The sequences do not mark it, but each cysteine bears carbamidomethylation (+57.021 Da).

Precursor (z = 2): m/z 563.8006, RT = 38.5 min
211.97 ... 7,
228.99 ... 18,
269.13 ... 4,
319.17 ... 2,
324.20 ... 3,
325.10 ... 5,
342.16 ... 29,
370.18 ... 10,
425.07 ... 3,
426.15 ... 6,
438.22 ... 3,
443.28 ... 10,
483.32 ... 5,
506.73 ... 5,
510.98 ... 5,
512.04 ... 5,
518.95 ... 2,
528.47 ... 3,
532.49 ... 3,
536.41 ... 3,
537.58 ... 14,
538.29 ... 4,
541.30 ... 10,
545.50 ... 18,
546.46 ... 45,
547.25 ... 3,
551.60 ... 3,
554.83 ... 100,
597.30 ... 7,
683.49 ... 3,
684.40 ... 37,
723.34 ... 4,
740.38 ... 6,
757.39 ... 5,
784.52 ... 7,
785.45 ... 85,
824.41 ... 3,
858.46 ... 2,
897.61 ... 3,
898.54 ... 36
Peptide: NNLTSNLTNK(+8.01) (very strong)
PTMs: a heavy SILAC label on K10
Monoisotopic mass: 1125.5869 Da
Intensity explained: 70%
Backbone bonds with an ion: 7 of 9
Neutral mass: 1125.587 Da
Residues the ladder does not order: N9-K10
What each peak is: b2 (228.99), y2 (269.13), b3-H2O (324.20), b3-NH3 (325.10), b3 (342.16), y3 (370.18), b4-NH3 (426.15), b4 (443.28), y4 (483.32), parent-H2O^2+ (554.83), y5 (597.30), y6 (684.40), b7-NH3 (740.38), b7 (757.39), y7 (785.45), b8 (858.46), y8 (898.54)

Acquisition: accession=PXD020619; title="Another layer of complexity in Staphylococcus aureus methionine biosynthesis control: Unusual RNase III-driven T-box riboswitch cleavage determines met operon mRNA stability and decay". Sample species: Staphylococcus aureus subsp. aureus str. Newman. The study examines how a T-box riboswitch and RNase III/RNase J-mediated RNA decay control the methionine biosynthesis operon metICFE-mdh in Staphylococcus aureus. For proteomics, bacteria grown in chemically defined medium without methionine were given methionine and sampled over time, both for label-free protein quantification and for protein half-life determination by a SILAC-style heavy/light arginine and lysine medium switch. Peptides were produced with trypsin as the protease. Method used for fragmentation: CID. Fragment masses are of low resolution, good to about 0.5 m/z.